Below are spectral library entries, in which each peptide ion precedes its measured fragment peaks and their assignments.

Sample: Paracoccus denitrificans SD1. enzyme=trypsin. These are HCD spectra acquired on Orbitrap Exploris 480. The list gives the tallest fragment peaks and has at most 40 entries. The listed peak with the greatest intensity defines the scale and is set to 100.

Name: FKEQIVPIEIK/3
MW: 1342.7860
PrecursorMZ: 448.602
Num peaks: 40
120.081 20 imm F
129.102 17 y1-18
130.086 4 y1-17
147.113 9 y1
183.149 18 internal PI-28
211.144 19 internal PI
243.134 4 internal IE
258.108 8 internal EQ
260.197 18 y2
267.140 4 b4(2+)
276.171 8 b2
300.192 20 y5(2+)
301.171 15
309.684 23
323.682 4 b5(2+)
340.187 51 internal PIE
350.705 4
359.219 6
361.026 7
362.026 11
371.191 5 internal EQI
371.229 13 y3-18
389.239 12 y3
414.198 4
425.277 6
453.270 12 internal PIEI
499.288 4 internal KEQI
502.324 8 y4
516.247 7 b4-17
527.281 9
533.272 16 b4
549.298 7
587.318 4
599.376 100 y5
618.359 8 a5
628.345 5 b5-18
629.328 11 b5-17
632.345 5
646.356 35 b5
698.446 4 y6
Confidence in the match: near certain, 99%